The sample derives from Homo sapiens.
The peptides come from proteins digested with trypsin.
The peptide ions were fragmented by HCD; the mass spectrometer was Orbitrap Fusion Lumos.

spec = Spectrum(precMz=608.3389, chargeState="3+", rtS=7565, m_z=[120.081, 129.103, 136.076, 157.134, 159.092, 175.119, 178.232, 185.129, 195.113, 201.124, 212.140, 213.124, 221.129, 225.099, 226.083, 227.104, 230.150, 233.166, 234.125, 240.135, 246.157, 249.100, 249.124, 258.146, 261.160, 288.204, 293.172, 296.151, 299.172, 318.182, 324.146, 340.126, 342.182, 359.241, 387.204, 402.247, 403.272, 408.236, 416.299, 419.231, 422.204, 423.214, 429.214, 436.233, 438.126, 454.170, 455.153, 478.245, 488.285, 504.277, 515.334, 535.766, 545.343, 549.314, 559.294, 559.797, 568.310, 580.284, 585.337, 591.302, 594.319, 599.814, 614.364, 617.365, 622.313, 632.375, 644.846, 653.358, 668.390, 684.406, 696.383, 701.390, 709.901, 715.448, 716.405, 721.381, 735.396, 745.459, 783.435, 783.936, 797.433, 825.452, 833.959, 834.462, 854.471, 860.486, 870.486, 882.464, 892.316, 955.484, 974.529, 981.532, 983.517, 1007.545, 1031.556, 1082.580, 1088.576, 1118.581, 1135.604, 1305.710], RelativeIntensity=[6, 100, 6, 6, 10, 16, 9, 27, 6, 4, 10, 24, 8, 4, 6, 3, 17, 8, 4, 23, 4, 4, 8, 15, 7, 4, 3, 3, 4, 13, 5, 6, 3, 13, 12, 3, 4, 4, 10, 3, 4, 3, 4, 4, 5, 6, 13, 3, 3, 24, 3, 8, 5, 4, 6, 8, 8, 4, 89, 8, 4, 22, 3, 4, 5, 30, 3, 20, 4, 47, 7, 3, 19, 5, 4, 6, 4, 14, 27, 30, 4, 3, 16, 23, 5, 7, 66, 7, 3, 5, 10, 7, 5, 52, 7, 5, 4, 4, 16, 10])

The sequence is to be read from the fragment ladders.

Converting the precursor at m/z 608.3389 (3+) to neutral mass gives 1821.995 Da.

The y-ion series, read from the C-terminus, with a start of 19.018 (water plus a proton):
y1 175.119: +156.101 = R
y2 246.157: +71.038 = A
y3 359.241: +113.084 = L/I
y4 488.285: +129.044 = E
y5 585.337: +97.052 = P
y6 684.406: +99.069 = V
y7 870.486: +186.080 = W
y8 1007.545: +137.059 = H
y9 1135.604: +128.059 = Q
y11 1305.710: +170.106 = tentatively A + V, or G + L/I, order unknown
Last y ion to MH+: 517.29 = a stretch of undetermined residues

That gives [517.29 Da][170.106 Da]QHWVPELAR; these steps do not settle the rest. L is written for L/I.

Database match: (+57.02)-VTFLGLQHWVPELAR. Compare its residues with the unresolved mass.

517.29: (+57.02)-VTFL, 517.290 by calculation
170.106: GL, 170.106 by calculation
The whole peptide comes to 1821.989 Da, against 1821.995 measured.

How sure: 0.85
Identified fragments: 175.119 y1, 246.157 y2, 359.241 y3, 488.285 y4, 585.337 y5, 293.172 y5(2+), 684.406 y6, 870.486 y7, 1007.545 y8, 504.277 y8(2+), 1135.604 y9, 568.310 y9(2+), 1305.710 y11, 653.358 y11(2+), 709.901 y12(2+), 783.435 y13(2+), 833.959 y14(2+), 258.146 b2, 1118.581 y9-NH3, 559.797 y9-NH3(2+), 644.846 y11-NH3(2+), 701.390 y12-NH3(2+), 825.452 y14-NH3(2+), 240.135 b2-H2O, 387.204 b3-H2O, 129.103 a1, 230.150 a2, 157.134 internal-LA-CO, 185.129 internal-LA, 221.129 internal-TF-CO, 227.104 internal-PE, 233.166 internal-FL-CO, 249.124 internal-TF, 261.160 internal-FL, 296.151 internal-HW-CO, 299.172 internal-GLQ, 318.182 internal-FLG, 324.146 internal-HW, 419.231 internal-TFLG, 423.214 internal-HWV, 436.233 internal-GLQH, 120.081 imm F, 159.092 imm W, 783.936 y13(2+) isotope, 834.462 y14(2+) isotope